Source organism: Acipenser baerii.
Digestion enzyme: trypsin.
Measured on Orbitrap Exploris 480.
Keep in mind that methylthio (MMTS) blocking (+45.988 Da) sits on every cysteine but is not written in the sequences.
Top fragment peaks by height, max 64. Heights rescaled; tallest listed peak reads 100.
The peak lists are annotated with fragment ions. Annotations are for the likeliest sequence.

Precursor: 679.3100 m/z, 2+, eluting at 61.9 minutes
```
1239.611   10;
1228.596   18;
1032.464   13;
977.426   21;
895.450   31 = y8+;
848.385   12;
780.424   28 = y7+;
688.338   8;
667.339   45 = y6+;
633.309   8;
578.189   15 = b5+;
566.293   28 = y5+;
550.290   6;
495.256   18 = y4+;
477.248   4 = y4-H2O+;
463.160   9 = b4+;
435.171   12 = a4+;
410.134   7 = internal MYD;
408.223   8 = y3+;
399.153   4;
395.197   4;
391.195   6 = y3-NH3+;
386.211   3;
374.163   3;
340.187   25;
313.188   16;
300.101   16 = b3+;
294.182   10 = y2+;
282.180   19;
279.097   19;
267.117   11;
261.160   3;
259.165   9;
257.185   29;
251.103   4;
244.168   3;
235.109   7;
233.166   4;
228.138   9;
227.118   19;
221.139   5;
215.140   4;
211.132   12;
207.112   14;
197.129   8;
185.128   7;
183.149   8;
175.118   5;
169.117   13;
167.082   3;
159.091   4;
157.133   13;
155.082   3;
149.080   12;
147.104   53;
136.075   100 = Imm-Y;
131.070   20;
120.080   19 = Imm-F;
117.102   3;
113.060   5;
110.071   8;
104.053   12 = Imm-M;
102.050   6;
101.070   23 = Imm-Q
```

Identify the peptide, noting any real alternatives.
[Gln->pyro-Glu]-QGMYDLTASNFK, probability 99%

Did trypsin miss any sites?
No missed sites.